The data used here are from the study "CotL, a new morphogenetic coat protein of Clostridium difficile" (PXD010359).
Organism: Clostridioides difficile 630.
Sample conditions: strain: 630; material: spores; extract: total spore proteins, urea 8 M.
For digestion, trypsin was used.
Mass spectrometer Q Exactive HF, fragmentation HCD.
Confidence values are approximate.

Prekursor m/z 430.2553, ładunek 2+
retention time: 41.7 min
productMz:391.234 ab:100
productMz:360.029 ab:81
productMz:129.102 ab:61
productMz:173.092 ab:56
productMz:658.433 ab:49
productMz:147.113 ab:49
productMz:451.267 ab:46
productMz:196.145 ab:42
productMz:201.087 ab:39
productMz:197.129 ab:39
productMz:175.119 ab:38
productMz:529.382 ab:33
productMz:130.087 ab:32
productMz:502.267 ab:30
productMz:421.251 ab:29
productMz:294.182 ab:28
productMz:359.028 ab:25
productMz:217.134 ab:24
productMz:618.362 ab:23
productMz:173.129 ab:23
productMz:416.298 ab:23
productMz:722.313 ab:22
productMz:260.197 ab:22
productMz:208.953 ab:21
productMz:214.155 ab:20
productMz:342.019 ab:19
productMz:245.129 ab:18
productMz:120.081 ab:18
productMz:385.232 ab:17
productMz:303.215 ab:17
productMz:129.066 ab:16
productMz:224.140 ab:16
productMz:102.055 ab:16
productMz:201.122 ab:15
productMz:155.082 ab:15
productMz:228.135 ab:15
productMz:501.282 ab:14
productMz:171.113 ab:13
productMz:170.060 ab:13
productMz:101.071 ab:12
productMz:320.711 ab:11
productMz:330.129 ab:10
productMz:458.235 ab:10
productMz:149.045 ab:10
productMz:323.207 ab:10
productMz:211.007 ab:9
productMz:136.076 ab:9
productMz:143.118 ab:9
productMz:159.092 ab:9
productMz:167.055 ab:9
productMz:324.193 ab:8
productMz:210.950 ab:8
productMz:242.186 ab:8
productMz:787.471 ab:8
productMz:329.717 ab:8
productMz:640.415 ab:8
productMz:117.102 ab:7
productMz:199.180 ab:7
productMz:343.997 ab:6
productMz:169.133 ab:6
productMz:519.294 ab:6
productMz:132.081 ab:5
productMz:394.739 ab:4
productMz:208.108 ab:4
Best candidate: QIVQPFK
Assignment confidence: about even, 50%
Close rivals: QLVQPFK (about even, 50%)
The I/L forms fit the peaks equally well.
Annotated peaks (best match): 101.071 (a1) | 120.081 (imm. F) | 129.102 (y1-H2O) | 130.087 (y1-NH3) | 147.113 (y1) | 214.155 (a2) | 224.140 (b2-H2O) | 294.182 (y2) | 323.207 (b3-H2O) | 324.193 (b3-NH3) | 391.234 (y3) | 421.251 (precursor-H2O^2) | 451.267 (b4-H2O) | 501.282 (y4-H2O) | 502.267 (y4-NH3) | 519.294 (y4) | 618.362 (y5)